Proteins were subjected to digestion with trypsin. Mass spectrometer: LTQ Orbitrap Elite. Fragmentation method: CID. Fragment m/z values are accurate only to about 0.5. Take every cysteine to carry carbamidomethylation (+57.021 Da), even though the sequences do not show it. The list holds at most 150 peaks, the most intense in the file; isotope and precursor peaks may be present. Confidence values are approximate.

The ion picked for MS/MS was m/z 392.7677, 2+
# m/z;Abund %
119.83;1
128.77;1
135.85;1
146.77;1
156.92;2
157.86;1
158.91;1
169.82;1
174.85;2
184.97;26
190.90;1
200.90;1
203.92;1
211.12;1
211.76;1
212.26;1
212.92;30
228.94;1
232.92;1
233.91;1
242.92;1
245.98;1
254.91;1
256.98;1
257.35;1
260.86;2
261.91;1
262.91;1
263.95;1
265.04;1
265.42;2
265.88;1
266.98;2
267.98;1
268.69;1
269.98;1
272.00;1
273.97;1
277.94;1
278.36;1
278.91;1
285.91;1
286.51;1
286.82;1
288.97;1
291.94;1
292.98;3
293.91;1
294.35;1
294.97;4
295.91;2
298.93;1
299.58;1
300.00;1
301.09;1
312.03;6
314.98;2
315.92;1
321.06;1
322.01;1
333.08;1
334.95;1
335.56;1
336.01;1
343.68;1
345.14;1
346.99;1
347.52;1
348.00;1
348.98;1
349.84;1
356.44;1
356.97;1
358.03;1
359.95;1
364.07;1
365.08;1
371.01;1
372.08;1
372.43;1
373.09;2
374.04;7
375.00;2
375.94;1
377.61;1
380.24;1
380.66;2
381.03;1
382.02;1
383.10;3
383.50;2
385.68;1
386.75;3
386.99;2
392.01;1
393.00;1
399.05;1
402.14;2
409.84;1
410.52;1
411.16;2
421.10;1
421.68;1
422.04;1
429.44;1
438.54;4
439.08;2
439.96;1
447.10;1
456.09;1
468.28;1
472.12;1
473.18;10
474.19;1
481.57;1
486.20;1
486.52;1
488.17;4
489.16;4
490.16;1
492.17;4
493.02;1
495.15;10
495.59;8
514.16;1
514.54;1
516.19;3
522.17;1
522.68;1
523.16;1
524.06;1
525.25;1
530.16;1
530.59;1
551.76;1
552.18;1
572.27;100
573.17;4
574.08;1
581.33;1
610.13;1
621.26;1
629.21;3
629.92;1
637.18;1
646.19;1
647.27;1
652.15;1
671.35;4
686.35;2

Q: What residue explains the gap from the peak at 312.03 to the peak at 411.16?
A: It works out to 99.13, which fits valine (V) (residue mass 99.07).

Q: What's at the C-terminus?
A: The residue is lysine (K).

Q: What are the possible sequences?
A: IVVVGLGK (probable, 95%)

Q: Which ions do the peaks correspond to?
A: 184.97: a2, 212.92: b2, 312.03: b3, 374.04: y4, 375.00: y4 isotope, 411.16: b4, 473.18: y5, 474.19: y5 isotope, 572.27: y6, 573.17: y6 isotope, 671.35: y7

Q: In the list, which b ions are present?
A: b2, b3 and b4.